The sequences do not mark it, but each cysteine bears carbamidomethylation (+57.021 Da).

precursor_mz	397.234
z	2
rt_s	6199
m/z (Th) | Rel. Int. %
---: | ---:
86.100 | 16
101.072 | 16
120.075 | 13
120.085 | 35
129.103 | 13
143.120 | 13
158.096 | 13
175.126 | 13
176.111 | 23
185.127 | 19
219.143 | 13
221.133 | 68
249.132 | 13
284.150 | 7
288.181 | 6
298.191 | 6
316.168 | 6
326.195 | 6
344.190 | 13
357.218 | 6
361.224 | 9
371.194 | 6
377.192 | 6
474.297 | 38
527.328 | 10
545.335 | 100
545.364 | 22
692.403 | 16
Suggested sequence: TFALSVR (confidence 98%)
Molecular formula: C36H60N10O10
Explained intensity: 52%
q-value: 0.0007
What each peak is:
internal AL: 185.127
a2: 221.133
y3-NH3: 344.190
y3: 361.224
y4: 474.297
y5-H2O: 527.328
y5: 545.335
y6: 692.403

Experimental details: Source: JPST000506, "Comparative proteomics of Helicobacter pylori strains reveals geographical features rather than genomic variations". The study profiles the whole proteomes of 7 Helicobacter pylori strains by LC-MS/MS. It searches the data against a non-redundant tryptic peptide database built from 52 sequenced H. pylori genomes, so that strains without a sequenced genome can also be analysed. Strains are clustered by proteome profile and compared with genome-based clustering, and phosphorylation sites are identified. Conditions of this sample: organism: Helicobacter pylori. Protein digestion was performed with trypsin.